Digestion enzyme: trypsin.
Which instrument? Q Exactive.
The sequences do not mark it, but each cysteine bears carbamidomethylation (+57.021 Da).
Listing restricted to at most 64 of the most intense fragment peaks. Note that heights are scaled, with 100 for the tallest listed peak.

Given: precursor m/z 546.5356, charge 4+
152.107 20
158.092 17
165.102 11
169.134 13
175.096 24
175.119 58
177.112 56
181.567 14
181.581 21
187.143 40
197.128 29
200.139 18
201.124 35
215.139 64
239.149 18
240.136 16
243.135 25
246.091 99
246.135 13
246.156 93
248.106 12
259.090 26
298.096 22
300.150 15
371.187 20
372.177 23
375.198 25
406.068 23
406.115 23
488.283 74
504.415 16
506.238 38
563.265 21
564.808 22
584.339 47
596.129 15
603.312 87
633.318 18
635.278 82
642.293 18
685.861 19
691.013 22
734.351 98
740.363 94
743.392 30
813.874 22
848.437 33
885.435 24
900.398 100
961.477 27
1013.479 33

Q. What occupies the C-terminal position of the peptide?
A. R (arginine).

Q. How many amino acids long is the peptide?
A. A total of 18 residues.

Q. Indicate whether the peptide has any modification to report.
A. No modifications to list.

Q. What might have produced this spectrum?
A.
1. LTAKKQELEEICHDLEAR	high, 99%

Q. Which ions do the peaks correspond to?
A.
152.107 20 ?
158.092 17 y1-NH3
165.102 11 ?
169.134 13 ?
175.096 24 ?
175.119 58 y1
177.112 56 ?
181.567 14 ?
181.581 21 ?
187.143 40 a2
197.128 29 b2-H2O
200.139 18 internal AK
201.124 35 ?
215.139 64 b2
239.149 18 ?
240.136 16 ?
243.135 25 internal EL
246.091 99 ?
246.135 13 ?
246.156 93 y2
248.106 12 ?
259.090 26 internal EE
298.096 22 internal CH
300.150 15 ?
371.187 20 ?
372.177 23 internal ELE
375.198 25 y3
406.068 23 ?
406.115 23 ?
488.283 74 y4
504.415 16 ?
506.238 38 ?
563.265 21 ?
564.808 22 ?
584.339 47 ?
596.129 15 ?
603.312 87 y5
633.318 18 y15³⁺
635.278 82 ?
642.293 18 ?
685.861 19 ?
691.013 22 ?
734.351 98 ?
740.363 94 y6
743.392 30 ?
813.874 22 ?
848.437 33 ?
885.435 24 y14²⁺
900.398 100 y7
961.477 27 ?
1013.479 33 y8

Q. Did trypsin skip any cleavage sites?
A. 2 left uncut: after K4 and K5.

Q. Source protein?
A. Myosin-9 (Myh9, Q8VDD5), residues 906 to 923.

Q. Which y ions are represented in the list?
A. y1, y2, y3, y4, y5, y6, y7, y8, y14 and y15.

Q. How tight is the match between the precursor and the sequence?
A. By calculation the m/z is 546.5336, which means an error of +3.7 ppm.